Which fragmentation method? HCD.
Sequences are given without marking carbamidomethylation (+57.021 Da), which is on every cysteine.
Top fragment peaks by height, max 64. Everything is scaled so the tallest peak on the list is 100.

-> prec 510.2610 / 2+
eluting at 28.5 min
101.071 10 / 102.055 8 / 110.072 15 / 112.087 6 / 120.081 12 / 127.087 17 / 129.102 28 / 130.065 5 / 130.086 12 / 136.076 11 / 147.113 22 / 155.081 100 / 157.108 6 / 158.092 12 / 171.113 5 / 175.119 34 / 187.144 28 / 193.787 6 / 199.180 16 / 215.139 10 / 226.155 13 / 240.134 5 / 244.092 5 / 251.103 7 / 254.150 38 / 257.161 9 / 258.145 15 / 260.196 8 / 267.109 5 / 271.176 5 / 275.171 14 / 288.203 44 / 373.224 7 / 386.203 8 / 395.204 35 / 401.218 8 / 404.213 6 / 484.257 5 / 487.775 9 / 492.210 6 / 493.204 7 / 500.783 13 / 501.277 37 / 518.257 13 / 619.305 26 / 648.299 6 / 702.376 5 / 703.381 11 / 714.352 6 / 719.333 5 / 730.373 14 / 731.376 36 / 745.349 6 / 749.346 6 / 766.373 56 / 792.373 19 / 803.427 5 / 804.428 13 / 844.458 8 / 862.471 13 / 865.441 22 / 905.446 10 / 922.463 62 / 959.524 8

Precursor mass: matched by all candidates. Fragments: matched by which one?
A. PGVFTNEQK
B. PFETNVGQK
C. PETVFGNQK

Select A (PGVFTNEQK). Matches among the b and y ions: 12 for A, 4 for B and 4 for C.

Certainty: confident, 99%
Assignments: Imm-Q (101.07), Imm-E (102.06), Imm-F (120.08), a2 (127.09), y1-H2O (129.10), y1-NH3 (130.09), y1 (147.11), b2 (155.08), a3 (226.16), internal-NE (244.09), b3 (254.15), y2-H2O (257.16), y2-NH3 (258.15), y2 (275.17), a4 (373.22), y3-H2O (386.20), b4 (401.22), y3 (404.21), b5-H2O (484.26), internal-FTNE (492.21), y4 (518.26), y5 (619.31), b7 (745.35), y6-NH3 (749.35), y6 (766.37), y7 (865.44), y8 (922.46)